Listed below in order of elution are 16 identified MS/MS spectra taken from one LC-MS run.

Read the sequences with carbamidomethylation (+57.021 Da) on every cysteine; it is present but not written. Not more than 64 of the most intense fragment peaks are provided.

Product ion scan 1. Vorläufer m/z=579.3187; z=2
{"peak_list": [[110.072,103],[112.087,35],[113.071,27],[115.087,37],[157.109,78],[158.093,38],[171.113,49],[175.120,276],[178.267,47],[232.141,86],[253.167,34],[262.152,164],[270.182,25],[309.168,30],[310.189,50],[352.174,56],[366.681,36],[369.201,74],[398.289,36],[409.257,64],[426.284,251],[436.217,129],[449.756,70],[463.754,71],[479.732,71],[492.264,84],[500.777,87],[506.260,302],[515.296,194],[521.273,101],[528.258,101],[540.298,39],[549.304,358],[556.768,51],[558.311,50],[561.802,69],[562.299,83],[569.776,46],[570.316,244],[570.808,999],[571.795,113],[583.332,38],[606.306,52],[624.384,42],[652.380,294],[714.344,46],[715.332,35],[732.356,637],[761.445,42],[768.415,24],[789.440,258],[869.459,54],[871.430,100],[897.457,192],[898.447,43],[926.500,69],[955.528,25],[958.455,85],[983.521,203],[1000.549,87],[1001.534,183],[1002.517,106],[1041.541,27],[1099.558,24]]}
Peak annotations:
  175.120 y1
  232.141 y2
  369.201 y3
  506.260 y4
  732.356 y6
  366.681 y6^2+
  1001.534 y8
  270.182 b3
  426.284 b4
  652.380 b6
  789.440 b7
  926.500 b8
  463.754 b8^2+
  983.521 b9
  492.264 b9^2+
  157.109 y1-H2O
  158.093 y1-NH3
  352.174 y3-NH3
  714.344 y6-H2O
  715.332 y6-NH3
  871.430 y7-NH3
  436.217 y7-NH3^2+
  1041.541 y9-NH3
  521.273 y9-NH3^2+
  409.257 b4-NH3
  253.167 b5-H2O^2+
  398.289 a4
  624.384 a6
  761.445 a7
  955.528 a9
  570.316 parent-H2O^2+
  570.808 parent-NH3^2+
  171.113 int. GL
  110.072 imm(H)
  112.087 imm(R-NH3)
Leading candidate: VGLRPEHHGR
Confidence in the match: 99%

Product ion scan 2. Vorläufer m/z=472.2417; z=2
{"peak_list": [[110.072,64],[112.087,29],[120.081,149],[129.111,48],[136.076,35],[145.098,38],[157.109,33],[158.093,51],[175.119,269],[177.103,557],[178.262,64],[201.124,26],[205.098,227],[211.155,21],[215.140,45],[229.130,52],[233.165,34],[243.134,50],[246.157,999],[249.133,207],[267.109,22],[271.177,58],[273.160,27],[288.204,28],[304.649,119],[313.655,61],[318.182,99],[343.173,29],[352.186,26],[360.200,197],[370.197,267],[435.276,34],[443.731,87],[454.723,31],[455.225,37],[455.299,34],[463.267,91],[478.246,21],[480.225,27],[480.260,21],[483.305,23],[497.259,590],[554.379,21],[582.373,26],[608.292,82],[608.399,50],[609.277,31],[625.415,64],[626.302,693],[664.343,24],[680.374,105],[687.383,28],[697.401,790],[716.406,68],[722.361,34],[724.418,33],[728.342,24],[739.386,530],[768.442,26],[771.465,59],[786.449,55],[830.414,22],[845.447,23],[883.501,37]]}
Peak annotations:
  175.119 y1
  246.157 y2
  360.200 y3
  497.259 y4
  249.133 y4^2+
  626.302 y5
  313.655 y5^2+
  739.386 y6
  370.197 y6^2+
  443.731 y7^2+
  205.098 b2
  318.182 b3
  157.109 y1-H2O
  158.093 y1-NH3
  229.130 y2-NH3
  343.173 y3-NH3
  608.292 y5-H2O
  609.277 y5-NH3
  304.649 y5-H2O^2+
  722.361 y6-NH3
  177.103 a2
  215.140 int. LE-CO
  243.134 int. LE
  267.109 int. EH
  110.072 imm(H)
  112.087 imm(R-NH3)
  120.081 imm(F)
Leading candidate: GFLEHNAR
Confidence in the match: 99%
Probable co-eluting peptide: RVINVDAR (2+, m/z 471.78): b4 483.305, b5 582.373, y6 687.383, b6 697.401, b7 768.442, y7 786.449

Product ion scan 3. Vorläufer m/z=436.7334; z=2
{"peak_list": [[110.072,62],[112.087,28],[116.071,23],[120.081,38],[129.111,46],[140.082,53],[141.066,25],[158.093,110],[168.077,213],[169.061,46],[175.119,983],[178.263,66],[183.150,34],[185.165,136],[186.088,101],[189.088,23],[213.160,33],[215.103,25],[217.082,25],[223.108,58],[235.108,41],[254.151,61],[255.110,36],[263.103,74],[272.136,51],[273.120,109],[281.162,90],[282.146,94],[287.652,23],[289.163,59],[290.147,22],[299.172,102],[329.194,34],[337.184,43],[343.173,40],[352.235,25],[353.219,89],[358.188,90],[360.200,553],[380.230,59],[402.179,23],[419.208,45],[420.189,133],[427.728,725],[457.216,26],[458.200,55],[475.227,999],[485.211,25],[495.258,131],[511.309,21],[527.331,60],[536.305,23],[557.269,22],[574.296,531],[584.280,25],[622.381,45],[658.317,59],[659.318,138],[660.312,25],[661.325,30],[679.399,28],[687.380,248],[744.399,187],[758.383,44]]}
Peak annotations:
  175.119 y1
  289.163 y2
  360.200 y3
  475.227 y4
  574.296 y5
  287.652 y5^2+
  687.380 y6
  744.399 y7
  186.088 b2
  299.172 b3
  272.136 y2-NH3
  343.173 y3-NH3
  457.216 y4-H2O
  458.200 y4-NH3
  557.269 y5-NH3
  168.077 b2-H2O
  169.061 b2-NH3
  281.162 b3-H2O
  282.146 b3-NH3
  380.230 b4-H2O
  495.258 b5-H2O
  158.093 a2
  427.728 parent-H2O^2+
  185.165 int. LV-CO
  213.160 int. LV
  215.103 int. VD
  112.087 imm(R-NH3)
Leading candidate: QGLVDANR
Confidence in the match: 99%

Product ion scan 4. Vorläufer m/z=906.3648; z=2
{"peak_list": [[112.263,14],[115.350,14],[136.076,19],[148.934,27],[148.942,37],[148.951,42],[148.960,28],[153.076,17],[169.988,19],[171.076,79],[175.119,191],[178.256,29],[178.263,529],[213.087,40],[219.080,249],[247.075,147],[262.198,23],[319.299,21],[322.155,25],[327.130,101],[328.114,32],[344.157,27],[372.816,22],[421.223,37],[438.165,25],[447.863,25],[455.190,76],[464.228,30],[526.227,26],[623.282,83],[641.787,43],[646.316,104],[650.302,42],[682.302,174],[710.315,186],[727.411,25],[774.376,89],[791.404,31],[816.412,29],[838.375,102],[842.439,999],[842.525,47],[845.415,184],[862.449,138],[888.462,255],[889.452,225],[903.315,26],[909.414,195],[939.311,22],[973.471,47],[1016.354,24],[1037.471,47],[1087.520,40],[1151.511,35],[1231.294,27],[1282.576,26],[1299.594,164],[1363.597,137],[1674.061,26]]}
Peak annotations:
  175.119 y1
  322.155 y2
  421.223 y3
  623.282 y5
  710.315 y6
  838.375 y7
  909.414 y8
  1037.471 y9
  1151.511 y10
  1363.597 y12
  682.302 y12^2+
  247.075 b2
  903.315 b8
  646.316 y6-CH4SO
  774.376 y7-CH4SO
  845.415 y8-CH4SO
  973.471 y9-CH4SO
  1087.520 y10-CH4SO
  1299.594 y12-CH4SO
  650.302 y12-CH4SO^2+
  219.080 a2
  327.130 int. PDN
  328.114 int. DPD
  455.190 int. PDNQ
  526.227 int. PDNQA
Leading candidate: DMSDPDNQAQSSDVM(+15.99)R
Confidence in the match: 99%

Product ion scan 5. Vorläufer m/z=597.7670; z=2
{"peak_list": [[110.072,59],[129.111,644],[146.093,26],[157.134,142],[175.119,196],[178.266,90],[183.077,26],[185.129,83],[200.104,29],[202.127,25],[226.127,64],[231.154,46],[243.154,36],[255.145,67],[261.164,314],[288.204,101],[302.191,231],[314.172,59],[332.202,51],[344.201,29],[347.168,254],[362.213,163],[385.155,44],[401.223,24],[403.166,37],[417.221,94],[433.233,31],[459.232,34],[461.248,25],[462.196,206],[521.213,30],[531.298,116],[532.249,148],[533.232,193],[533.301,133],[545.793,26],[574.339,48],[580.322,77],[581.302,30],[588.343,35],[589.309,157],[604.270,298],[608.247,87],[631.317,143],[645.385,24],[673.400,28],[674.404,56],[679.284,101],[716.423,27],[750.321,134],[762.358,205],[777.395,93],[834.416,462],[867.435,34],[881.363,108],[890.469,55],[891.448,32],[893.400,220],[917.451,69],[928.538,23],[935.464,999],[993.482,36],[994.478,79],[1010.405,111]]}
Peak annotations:
  175.119 y1
  521.213 y4
  608.247 y5
  679.284 y6
  750.321 y7
  881.363 y8
  1010.405 y9
  185.129 b2
  314.172 b3
  157.134 a2
Leading candidate: AIEMAASACDR
Confidence in the match: 90%

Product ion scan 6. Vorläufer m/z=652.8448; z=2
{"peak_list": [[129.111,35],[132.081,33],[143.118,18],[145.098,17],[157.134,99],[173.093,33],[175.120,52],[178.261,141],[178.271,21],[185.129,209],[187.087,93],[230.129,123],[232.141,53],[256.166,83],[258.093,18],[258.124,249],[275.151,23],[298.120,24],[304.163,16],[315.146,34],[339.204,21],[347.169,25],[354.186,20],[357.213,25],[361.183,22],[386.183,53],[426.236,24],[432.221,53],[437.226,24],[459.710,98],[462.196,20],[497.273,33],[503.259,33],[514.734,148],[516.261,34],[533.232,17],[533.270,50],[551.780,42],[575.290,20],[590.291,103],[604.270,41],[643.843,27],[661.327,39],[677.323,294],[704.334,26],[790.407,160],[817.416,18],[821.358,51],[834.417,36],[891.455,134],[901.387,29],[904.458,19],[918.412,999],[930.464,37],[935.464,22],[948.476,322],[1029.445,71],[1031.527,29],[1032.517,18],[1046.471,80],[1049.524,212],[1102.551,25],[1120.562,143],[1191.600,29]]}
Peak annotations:
  175.120 y1
  304.163 y2
  432.221 y3
  503.259 y4
  590.291 y5
  677.323 y6
  790.407 y7
  891.455 y8
  948.476 y9
  1049.524 y10
  1120.562 y11
  1191.600 y12
  185.129 b2
  256.166 b3
  357.213 b4
  437.226 y8-H2O^2+
  930.464 y9-H2O
  516.261 y10-H2O^2+
  1102.551 y11-H2O
  551.780 y11-H2O^2+
  339.204 b4-H2O
  497.273 b6-H2O
  157.134 a2
  643.843 parent-H2O^2+
  145.098 int. AT-CO
  173.093 int. AT
Leading candidate: LAATGTLSSAQER
Confidence in the match: 99%
Probable co-eluting peptide: AWQPCQTAEGR (2+, m/z 652.30): y2 232.141, b2 258.124, y3 361.183, b3 386.183, y5 533.270, y6 661.327, y7 821.358, y8 918.412, y9 1046.471

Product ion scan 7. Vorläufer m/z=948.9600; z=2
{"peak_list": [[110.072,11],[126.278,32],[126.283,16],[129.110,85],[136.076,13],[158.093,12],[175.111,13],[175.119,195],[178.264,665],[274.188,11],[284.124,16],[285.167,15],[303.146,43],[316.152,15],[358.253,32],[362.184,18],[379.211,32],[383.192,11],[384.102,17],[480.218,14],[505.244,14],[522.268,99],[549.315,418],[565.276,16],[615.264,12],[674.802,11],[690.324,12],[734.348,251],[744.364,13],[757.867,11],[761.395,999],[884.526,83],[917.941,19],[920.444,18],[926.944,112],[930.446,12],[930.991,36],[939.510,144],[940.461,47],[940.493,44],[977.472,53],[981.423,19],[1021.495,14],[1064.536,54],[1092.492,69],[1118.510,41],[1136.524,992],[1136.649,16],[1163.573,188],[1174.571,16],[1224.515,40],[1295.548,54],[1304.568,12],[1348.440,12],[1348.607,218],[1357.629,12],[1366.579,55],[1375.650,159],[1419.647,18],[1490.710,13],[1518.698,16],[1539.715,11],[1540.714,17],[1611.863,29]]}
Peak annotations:
  175.119 y1
  379.211 y3
  549.315 y5
  761.395 y7
  977.472 y9
  1163.573 y11
  1375.650 y13
  522.268 b4
  734.348 b6
  920.444 b8
  1021.495 b9
  1136.524 b10
  1348.607 b12
  674.802 b12^2+
  1419.647 b13
  1518.698 b14
  158.093 y1-NH3
  362.184 y3-NH3
  744.364 y7-NH3
  1357.629 y13-H2O
  757.867 y14-NH3^2+
  505.244 b4-NH3
  1118.510 b10-H2O
  175.111 a2
  1490.710 a14
  284.124 int. PDA
  316.152 int. VTD
  383.192 int. PDAV
  615.264 int. PDSVTD
  136.076 imm(Y)
Leading candidate: TTYRPDSVTDPDAVGFR
Confidence in the match: 99%

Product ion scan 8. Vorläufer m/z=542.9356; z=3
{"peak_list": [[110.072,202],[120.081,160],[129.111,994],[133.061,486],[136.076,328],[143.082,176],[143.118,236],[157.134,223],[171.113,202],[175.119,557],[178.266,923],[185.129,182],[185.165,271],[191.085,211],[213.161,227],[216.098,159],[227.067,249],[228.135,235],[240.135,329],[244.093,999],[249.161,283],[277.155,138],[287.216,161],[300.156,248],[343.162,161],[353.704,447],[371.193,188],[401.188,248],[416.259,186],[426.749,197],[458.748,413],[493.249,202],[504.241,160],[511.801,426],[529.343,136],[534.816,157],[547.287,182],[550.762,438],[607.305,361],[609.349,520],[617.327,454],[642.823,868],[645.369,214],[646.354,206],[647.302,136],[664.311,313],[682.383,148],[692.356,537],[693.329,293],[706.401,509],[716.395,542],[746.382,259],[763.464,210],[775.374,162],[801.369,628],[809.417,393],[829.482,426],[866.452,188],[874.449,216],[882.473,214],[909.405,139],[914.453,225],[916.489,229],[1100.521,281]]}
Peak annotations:
  175.119 y1
  664.311 y5
  801.369 y6
  401.188 y6^2+
  914.453 y7
  493.249 y8^2+
  1100.521 y9
  550.762 y9^2+
  607.305 y10^2+
  642.823 y11^2+
  692.356 y12^2+
  244.093 b2
  343.162 b3
  227.067 b2-NH3
  216.098 a2
  300.156 int. AID
  371.193 int. AIDA
  110.072 imm(H)
Leading candidate: DQVAIDALHETQMR
Confidence in the match: 99%

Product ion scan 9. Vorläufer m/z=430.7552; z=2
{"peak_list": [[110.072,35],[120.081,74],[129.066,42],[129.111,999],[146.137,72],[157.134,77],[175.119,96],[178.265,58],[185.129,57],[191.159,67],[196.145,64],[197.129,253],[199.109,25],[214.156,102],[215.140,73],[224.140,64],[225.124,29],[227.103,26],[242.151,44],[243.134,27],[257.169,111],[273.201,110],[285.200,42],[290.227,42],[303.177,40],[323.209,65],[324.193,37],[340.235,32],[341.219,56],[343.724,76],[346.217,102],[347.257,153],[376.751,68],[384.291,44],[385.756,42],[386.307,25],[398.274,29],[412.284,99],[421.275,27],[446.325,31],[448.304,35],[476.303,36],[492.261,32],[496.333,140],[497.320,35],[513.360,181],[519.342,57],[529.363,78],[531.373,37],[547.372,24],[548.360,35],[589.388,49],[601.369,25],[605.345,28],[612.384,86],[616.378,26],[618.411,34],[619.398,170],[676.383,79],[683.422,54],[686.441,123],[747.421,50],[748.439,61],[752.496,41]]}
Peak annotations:
  175.119 y1
  492.261 y4
  605.345 y5
  303.177 y5^2+
  676.383 y6
  747.421 y7
  185.129 b2
  612.384 y6-CH4SO
  683.422 y7-CH4SO
  157.134 a2
Leading candidate: LAALM(+15.99)GIR
Confidence in the match: 90%

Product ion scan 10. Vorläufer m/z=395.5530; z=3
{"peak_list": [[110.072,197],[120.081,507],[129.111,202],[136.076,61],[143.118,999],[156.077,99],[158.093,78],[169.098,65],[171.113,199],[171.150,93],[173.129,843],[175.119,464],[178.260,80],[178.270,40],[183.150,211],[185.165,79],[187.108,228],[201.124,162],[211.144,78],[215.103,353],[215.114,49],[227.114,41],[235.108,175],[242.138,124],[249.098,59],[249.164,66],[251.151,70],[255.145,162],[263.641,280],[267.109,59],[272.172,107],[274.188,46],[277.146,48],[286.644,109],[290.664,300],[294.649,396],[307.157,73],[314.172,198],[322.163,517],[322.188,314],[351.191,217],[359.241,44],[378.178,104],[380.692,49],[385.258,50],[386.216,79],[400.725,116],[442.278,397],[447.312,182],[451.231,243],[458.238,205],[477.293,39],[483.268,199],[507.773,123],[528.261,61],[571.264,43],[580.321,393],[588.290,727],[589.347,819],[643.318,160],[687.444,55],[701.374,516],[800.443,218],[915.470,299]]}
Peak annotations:
  175.119 y1
  322.188 y2
  451.231 y3
  588.290 y4
  294.649 y4^2+
  701.374 y5
  351.191 y5^2+
  800.443 y6
  400.725 y6^2+
  915.470 y7
  458.238 y7^2+
  507.773 y8^2+
  171.113 b2
  158.093 y1-NH3
  571.264 y4-NH3
  143.118 a2
  187.108 int. VD-CO
  215.103 int. VD
  249.098 int. HE-H2O
  251.151 int. LH
  267.109 int. HE
  314.172 int. VVD
  110.072 imm(H)
  120.081 imm(F)
Leading candidate: AVVDVLHEFR
Confidence in the match: 99%

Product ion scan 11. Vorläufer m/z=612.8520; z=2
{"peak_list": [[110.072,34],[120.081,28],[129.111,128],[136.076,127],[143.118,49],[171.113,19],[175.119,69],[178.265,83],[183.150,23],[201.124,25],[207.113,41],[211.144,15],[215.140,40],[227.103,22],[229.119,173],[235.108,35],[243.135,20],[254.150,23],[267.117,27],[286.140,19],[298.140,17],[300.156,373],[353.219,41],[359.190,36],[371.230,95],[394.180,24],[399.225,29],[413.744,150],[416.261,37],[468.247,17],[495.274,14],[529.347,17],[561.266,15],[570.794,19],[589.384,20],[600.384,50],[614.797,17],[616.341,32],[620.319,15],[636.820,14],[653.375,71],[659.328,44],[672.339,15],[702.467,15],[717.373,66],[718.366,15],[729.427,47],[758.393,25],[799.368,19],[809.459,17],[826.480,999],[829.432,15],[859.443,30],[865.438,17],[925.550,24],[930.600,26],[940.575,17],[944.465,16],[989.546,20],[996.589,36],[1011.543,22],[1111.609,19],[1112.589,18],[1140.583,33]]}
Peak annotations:
  175.119 y1
  416.261 y4
  529.347 y5
  600.384 y6
  729.427 y7
  826.480 y8
  413.744 y8^2+
  925.550 y9
  996.589 y10
  1111.609 y11
  229.119 b2
  300.156 b3
  399.225 b4
  809.459 y8-NH3
  201.124 a2
  371.230 a4
  143.118 int. AV-CO
  171.113 int. AV
  227.103 int. PE
  286.140 int. DAV
  298.140 int. PEA
Leading candidate: LDAVPEAIAVAR
Confidence in the match: 99%

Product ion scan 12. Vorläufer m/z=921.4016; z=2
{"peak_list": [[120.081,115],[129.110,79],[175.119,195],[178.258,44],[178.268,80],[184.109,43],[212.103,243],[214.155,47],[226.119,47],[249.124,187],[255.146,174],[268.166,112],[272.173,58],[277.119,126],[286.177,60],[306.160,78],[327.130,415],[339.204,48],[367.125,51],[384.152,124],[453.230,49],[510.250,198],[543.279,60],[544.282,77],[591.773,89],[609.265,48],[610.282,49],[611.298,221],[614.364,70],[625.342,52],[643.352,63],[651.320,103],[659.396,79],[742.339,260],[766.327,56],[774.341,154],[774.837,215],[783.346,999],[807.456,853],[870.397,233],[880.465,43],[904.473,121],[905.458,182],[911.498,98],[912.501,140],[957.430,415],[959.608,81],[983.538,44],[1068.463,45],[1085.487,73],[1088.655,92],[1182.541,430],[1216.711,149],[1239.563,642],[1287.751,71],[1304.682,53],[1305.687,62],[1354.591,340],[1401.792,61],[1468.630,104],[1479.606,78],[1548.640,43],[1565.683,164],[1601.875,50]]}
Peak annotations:
  175.119 y1
  306.160 y2
  453.230 y3
  510.250 y4
  611.298 y5
  742.339 y6
  870.397 y7
  957.430 y8
  1085.487 y9
  1182.541 y10
  591.773 y10^2+
  1239.563 y11
  1354.591 y12
  1468.630 y13
  1565.683 y14
  783.346 y14^2+
  277.119 b2
  1068.463 y9-NH3
  774.341 y14-H2O^2+
  774.837 y14-NH3^2+
  249.124 a2
  184.109 int. PN-CO
  212.103 int. PN
  226.119 int. PQ
  327.130 int. PND
  384.152 int. PNDG
  609.265 int. PNDGPQ
  120.081 imm(F)
Leading candidate: FEPNDGPQSQMTGFMR
Confidence in the match: 99%

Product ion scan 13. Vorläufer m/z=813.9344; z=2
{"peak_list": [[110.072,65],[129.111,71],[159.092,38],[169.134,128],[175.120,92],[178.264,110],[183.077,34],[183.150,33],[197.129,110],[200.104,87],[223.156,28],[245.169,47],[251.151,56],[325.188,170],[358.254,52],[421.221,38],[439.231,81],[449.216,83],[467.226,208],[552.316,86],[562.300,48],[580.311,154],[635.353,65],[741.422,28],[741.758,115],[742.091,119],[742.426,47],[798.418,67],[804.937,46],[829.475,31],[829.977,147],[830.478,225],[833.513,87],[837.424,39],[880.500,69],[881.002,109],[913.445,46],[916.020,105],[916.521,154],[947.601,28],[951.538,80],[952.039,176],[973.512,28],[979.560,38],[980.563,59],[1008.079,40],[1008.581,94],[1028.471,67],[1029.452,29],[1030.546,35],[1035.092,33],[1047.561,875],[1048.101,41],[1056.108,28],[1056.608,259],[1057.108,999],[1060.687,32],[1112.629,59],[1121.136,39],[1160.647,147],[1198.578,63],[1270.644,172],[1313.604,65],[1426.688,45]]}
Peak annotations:
  175.120 y1
  837.424 y7
  1047.561 y9
  1160.647 y10
  467.226 b4
  580.311 b5
  449.216 b4-H2O
  562.300 b5-H2O
  552.316 a5
  804.937 parent-H2O^2+
  110.072 imm(H)
Leading candidate: ESLHLPLGTYLNNR
Confidence in the match: 90%
Probable co-eluting peptide: AQLDGLDDYPVYTR (2+, m/z 813.39): b2 200.104, y3 439.231, y5 635.353, y6 798.418, y7 913.445, y8 1028.471, y10 1198.578, y11 1313.604, y12 1426.688

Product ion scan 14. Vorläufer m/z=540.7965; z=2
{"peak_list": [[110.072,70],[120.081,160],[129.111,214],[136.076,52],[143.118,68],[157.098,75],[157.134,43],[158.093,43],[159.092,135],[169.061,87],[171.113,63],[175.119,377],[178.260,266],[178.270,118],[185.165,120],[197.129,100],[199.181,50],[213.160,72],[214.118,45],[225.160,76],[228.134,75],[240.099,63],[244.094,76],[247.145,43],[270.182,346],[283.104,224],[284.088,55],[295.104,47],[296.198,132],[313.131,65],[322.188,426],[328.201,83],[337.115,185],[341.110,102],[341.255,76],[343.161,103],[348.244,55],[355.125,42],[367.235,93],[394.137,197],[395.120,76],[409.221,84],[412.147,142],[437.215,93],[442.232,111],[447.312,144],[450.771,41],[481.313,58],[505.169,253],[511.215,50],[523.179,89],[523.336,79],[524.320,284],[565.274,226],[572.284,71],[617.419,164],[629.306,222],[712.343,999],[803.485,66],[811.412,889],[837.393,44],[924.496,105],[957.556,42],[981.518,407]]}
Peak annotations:
  175.119 y1
  322.188 y2
  437.215 y3
  565.274 y4
  712.343 y5
  811.412 y6
  924.496 y7
  981.518 y8
  157.098 b2
  270.182 b3
  158.093 y1-NH3
  143.118 int. GI-CO
  171.113 int. GI
  185.165 int. IV-CO
  213.160 int. IV
  244.094 int. QD
  247.145 int. VF
  120.081 imm(F)
Leading candidate: VGIVFQDFR
Confidence in the match: 99%

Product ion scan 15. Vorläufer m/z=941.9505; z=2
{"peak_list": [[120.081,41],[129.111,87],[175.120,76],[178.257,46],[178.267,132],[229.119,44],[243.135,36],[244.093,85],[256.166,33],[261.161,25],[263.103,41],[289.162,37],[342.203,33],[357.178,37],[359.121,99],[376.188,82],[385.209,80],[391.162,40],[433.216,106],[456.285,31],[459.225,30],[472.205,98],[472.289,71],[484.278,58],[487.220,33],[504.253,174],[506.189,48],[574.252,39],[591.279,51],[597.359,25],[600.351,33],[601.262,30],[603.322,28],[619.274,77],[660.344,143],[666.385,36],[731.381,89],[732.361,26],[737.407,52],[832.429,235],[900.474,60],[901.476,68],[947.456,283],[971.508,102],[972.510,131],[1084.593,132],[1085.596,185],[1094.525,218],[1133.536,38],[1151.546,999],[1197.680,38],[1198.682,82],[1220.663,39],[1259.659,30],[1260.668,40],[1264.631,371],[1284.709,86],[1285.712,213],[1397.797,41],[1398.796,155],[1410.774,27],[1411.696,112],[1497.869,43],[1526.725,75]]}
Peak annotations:
  175.120 y1
  289.162 y3
  433.216 y5
  504.253 y6
  603.322 y7
  660.344 y8
  731.381 y9
  832.429 y10
  947.456 y11
  1094.525 y12
  1151.546 y13
  1264.631 y14
  1411.696 y15
  1526.725 y16
  229.119 b2
  357.178 b3
  472.205 b4
  619.274 b5
  732.361 b6
  1133.536 y13-H2O
  601.262 b5-H2O
  591.279 a5
  244.093 int. DQ
  261.161 int. FL
  263.103 int. DF
  359.121 int. DQD
  376.188 int. DFL
  391.162 int. QDF
  506.189 int. DQDF
  120.081 imm(F)
Leading candidate: LDQDFLGFDTAGVAGSGGR
Confidence in the match: 99%

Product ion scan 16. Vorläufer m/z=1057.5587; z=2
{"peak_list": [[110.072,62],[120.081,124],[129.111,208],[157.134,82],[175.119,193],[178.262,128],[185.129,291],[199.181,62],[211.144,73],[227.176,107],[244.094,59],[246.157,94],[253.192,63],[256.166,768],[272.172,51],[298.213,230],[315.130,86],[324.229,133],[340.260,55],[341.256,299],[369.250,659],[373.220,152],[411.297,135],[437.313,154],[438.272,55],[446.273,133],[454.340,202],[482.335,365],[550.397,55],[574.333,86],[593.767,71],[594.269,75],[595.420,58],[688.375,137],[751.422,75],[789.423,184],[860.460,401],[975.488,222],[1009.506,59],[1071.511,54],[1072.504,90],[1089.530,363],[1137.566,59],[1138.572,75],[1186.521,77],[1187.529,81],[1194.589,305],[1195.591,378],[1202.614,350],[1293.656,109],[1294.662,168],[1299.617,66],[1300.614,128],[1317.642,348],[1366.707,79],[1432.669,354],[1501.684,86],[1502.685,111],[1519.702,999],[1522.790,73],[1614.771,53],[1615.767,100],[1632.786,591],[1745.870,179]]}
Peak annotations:
  175.119 y1
  246.157 y2
  446.273 y4
  574.333 y5
  688.375 y6
  789.423 y7
  860.460 y8
  975.488 y9
  1089.530 y10
  1202.614 y11
  1317.642 y12
  1432.669 y13
  1519.702 y14
  1632.786 y15
  1745.870 y16
  185.129 b2
  256.166 b3
  369.250 b4
  482.335 b5
  595.420 b6
  1071.511 y10-H2O
  1072.504 y10-NH3
  1300.614 y12-NH3
  1501.684 y14-H2O
  1502.685 y14-NH3
  1614.771 y15-H2O
  1615.767 y15-NH3
  1522.790 b15-H2O
  157.134 a2
  341.256 a4
  454.340 a5
  199.181 int. LL-CO
  227.176 int. LL
  298.213 int. ALL
  340.260 int. LLL
  411.297 int. ALLL
Leading candidate: LAALLLSDDLNDATNQSLAR
Confidence in the match: 99%

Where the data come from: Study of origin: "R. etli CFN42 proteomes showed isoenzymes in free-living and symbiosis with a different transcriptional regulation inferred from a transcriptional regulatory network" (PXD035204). The sample was taken from Rhizobium etli CFN 42. The sample: strain: CFN42; material: free-living cells; setting: free-living culture; time: 6 h growth; medium: minimal medium with ammonium chloride and succinate. Cleaved with trypsin. Fragmentation was carried out by HCD, with LTQ as the instrument.